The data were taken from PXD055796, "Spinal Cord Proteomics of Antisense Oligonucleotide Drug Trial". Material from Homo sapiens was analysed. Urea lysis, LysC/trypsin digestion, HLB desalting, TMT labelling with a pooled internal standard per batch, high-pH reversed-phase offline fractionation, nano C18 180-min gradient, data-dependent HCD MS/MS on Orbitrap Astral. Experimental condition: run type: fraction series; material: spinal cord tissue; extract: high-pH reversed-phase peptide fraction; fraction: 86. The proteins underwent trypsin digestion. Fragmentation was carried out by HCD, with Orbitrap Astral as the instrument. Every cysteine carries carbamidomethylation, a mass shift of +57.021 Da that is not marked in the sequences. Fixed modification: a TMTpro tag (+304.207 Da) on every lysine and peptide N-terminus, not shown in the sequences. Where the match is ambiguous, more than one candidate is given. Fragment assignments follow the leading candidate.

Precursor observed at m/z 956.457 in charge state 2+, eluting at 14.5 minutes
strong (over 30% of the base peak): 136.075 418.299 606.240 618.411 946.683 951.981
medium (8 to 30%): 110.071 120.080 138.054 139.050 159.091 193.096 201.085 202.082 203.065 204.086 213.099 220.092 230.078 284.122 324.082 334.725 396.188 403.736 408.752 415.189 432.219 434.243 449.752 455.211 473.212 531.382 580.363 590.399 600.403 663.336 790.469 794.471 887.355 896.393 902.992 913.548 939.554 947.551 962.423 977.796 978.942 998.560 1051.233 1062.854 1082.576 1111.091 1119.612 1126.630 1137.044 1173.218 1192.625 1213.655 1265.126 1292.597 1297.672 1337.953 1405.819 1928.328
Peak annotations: y2 = 220.092, b1 = 418.299, b2 = 531.382, b3 = 618.411, b6 = 1082.576, y2-H2O = 202.082, y2-NH3 = 203.065, b3-H2O = 600.403, imm. F = 120.080, imm. Y = 136.075, imm. W = 159.091
Potential peptides: {"LISWYDNEFGYSN": 0.70}